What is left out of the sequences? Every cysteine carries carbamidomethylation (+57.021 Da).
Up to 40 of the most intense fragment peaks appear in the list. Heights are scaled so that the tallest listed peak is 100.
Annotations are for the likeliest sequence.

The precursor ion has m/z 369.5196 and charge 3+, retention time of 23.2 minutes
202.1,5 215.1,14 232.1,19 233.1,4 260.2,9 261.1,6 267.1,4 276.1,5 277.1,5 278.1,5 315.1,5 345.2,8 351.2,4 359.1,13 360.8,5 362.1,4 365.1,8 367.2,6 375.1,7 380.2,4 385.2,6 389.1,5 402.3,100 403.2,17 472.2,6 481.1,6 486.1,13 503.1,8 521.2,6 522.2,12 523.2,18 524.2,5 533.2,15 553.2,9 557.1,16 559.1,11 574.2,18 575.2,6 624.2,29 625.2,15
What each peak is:
402.3: y4+
232.1: y2+
574.2: b5+
403.2: y4+ M+1
533.2: y5+
215.1: y2-NH3+
486.1: b4-NH3+
260.2: b2+
503.1: b4+
345.2: y3+
575.2: b5+ M+1
385.2: y4-NH3+
389.1: b3+
267.1: y5++
Peptide call: KMENAMGLGR, 0.99
Modified residues: none
Molecular formula: C44H79N15O14S2
Monoisotopic mass: 1105.5372 Da
Error: -0.2 ppm
Share of listed intensity explained: 52%
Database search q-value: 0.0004
Protein: Tryptophan--tRNA ligase (trpS, P21656)
Precursor neutral mass: 1105.537 Da
Stretches of unproven order: K1-M2, G9-R10

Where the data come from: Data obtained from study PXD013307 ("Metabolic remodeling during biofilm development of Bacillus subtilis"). The material is from Bacillus subtilis subsp. subtilis NCIB 3610 = ATCC 6051 = DSM 10. Recorded for this sample: strain: NCIB 3610; material: pellicle biofilm cells; time: 28 h. Protein digestion was performed with trypsin. Which fragmentation method? HCD. Fragment tolerance: 0.5 m/z.